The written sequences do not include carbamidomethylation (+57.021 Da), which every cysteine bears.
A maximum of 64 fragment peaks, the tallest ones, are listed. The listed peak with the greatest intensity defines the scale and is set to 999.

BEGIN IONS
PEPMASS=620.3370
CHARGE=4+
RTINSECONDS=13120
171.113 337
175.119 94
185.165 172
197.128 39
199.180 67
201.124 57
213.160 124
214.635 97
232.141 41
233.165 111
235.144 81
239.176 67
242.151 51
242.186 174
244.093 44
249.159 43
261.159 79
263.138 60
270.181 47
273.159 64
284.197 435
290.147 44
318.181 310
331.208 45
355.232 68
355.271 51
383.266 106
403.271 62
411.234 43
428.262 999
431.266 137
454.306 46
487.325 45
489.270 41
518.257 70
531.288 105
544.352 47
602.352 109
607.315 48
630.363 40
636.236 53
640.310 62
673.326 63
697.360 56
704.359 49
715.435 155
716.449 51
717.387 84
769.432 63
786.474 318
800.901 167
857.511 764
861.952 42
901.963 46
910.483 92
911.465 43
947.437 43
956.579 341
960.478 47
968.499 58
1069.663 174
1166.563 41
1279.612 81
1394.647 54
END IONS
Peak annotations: [(175.119, "y1 +R"), (232.141, "y2 +G"), (331.208, "y3 +V"), (428.262, "y4 +P"), (214.635, "y4(2+)"), (769.432, "y7 +NNL"), (861.952, "y16(2+)"), (910.483, "y17(2+) +P"), (607.315, "y17(3+)"), (171.113, "b2 +GL"), (318.181, "b3 +F"), (431.266, "b4 +I"), (544.352, "b5 +I"), (411.234, "y4-NH3"), (717.387, "y13-H2O(2+)"), (901.963, "y17-NH3(2+)"), (403.271, "a4"), (270.181, "GVI internal"), (487.325, "LFII internal"), (489.270, "FIID internal")]
Proposed peptide: GLFIIDPDGVIMHSTINNLPVGR
Confidence: very high, 99%
Elemental formula: C111H180N30O32S
Mass error: +3.6 ppm
Bond coverage: 11 of 22
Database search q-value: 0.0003
Observed mass: 2477.319 Da

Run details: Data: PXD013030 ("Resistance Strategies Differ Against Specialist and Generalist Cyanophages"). Sample conditions: organism: Synechococcus; treatment: cyanophage infection. Proteolysis: trypsin. The mass spectrometer used was Q Exactive, with HCD as the fragmentation method.